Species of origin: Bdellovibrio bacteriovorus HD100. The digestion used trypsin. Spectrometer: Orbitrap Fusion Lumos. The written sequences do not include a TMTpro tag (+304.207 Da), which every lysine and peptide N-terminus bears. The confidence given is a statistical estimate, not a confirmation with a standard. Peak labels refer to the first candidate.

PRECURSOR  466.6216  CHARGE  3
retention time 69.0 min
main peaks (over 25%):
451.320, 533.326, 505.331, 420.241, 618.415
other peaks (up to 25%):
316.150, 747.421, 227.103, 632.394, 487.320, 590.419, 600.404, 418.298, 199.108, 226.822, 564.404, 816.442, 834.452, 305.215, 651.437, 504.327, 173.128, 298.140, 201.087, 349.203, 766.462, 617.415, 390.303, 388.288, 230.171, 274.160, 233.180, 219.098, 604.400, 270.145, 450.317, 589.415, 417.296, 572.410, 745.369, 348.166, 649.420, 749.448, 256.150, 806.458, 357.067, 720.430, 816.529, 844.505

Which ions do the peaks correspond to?
298.14	internal DSL-H2O
305.22	whole tag
316.15	internal DSL
420.24	b1
451.32	y1
505.33	a2
533.33	b2
564.40	y2
604.40	a3
632.39	b3
651.44	y3
747.42	b4
766.46	y4
806.46	a5
816.44	b5-H2O
834.45	b5

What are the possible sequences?
DLVDSLK
Certainty: confident
Not ruled out: -